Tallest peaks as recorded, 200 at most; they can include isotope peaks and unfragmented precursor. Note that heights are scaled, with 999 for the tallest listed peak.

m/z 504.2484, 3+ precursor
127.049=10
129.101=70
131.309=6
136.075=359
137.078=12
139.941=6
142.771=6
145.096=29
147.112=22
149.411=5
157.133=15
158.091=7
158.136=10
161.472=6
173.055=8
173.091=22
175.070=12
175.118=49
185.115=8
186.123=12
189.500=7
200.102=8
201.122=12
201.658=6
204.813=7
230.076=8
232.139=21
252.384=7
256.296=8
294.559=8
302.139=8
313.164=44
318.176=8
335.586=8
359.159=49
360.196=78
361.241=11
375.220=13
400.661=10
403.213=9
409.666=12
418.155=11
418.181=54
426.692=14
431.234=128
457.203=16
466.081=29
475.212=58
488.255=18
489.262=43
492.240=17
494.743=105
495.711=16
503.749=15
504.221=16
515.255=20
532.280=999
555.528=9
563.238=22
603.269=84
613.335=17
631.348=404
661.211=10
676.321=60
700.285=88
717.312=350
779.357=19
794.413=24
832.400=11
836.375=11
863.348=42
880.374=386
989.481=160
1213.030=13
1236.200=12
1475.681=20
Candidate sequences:
1. KGSSDQNYVTAQGR (confidence 99%)
Error: +4.1 ppm
Share of listed intensity explained: 77%
Bond coverage: 10 of 13
Precursor neutral mass: 1509.723 Da
Order not shown by the fragments: K1-G2, S3-D5
Annotation: 136.08 Imm-Y, 137.08 Imm-Y 13C, 145.10 int TA-28, 158.09 y1-17, 173.09 int TA, 175.07 int SS, 175.12 y1, 186.12 b2, 200.10 int AQ, 201.12 int VT, 232.14 y2, 302.14 b6^2, 359.16 b7^2, 360.20 y3, 418.16 int SSDQ, 431.23 y4, 457.20 b5-18, 475.21 b5, 515.26 y5-17, 532.28 y5, 603.27 b6, 613.34 y6-18, 631.35 y6, 700.29 b7-17, 717.31 b7, 794.41 y7, 863.35 b8-17, 880.37 b8

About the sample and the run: This sample is of Arabidopsis thaliana origin. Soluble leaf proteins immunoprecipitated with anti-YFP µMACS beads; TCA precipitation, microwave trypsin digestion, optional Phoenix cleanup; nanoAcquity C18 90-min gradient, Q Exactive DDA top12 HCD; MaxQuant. Sample details: strain: Col-0; extract: anti-YFP co-immunoprecipitate. The peptides result from digestion with trypsin. Acquisition was done on Q Exactive. Note that fragments of known charge are reported as if singly charged.